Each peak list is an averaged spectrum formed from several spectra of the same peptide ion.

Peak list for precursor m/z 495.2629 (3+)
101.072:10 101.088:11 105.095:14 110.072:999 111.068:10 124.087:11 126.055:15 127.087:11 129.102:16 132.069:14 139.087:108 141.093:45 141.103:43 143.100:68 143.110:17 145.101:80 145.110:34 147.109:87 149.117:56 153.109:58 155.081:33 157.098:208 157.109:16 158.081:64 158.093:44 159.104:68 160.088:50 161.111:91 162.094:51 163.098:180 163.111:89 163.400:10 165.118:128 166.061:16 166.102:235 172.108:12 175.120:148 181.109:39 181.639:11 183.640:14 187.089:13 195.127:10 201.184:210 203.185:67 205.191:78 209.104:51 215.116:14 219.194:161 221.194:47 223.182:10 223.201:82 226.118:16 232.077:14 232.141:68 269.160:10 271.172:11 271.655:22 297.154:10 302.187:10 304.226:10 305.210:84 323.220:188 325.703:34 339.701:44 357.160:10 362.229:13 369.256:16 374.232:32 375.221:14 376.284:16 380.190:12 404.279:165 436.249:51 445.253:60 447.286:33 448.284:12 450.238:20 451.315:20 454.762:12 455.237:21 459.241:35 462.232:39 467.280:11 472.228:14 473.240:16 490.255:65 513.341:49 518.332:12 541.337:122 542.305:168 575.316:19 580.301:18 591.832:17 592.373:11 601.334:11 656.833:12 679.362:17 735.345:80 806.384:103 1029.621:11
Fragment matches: H immonium at 110.07, y1-H2O+ at 157.11, y1-NH3+ at 158.09, y1+ at 175.12, y2-NH3+ at 215.12, y2+ at 232.14, b2++ at 271.17, whole tag at 305.21, b3++ at 339.70, b4++ at 375.22, a1+ at 376.28, b1+ at 404.28, b5++ at 455.24, y4+ at 462.23, y8++ at 472.23, a2+ at 513.34, b2+ at 541.34, y5+ at 575.32, y6+ at 735.35, y7+ at 806.38
Candidates:
* (itraq8)-VHHAC(cam)ITEGR - 0.99
Monoisotopic mass: 1482.7668 Da
Bonds covered: 8 of 9
Source protein: ATP-dependent DNA helicase RecG (recG, P24230)

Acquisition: Origin (species): Escherichia coli. Peptides were fragmented with HCD.